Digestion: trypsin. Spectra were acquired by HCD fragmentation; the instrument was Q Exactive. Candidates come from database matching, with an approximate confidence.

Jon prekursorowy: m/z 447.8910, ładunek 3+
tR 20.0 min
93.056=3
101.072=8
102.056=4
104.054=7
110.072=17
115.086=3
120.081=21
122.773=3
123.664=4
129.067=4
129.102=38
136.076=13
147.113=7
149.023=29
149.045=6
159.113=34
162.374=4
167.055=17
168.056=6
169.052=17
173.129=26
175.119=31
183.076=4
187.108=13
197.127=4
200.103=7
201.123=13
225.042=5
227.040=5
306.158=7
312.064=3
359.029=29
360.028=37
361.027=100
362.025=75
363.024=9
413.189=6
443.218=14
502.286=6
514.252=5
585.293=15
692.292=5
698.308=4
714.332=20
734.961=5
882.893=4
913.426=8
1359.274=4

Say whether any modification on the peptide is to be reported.
No modifications to list.

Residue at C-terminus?
The residue is arginine (R).

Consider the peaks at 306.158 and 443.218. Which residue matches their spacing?
Gap: 137.060 | Match: histidine (H) | Residue mass: 137.059

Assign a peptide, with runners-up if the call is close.
LSVEAQEAAHMR
Confidence: confident
Close rivals: none

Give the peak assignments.
- 101.072: imm Q
- 102.056: imm E
- 104.054: imm M
- 110.072: imm H
- 173.129: a2
- 175.119: y1
- 201.123: b2
- 306.158: y2
- 413.189: y7-NH3^2
- 443.218: y3
- 514.252: y4
- 585.293: y5
- 714.332: y6
- 913.426: y8

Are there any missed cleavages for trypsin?
None present.

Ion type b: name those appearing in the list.
b2.

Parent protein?
Plectin (LOC106605061, A0ABM3ERL3), residues 2335 to 2346 (other genes whose proteins hold it: 1).

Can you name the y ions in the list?
y1, y2, y3, y4, y5, y6 and y8.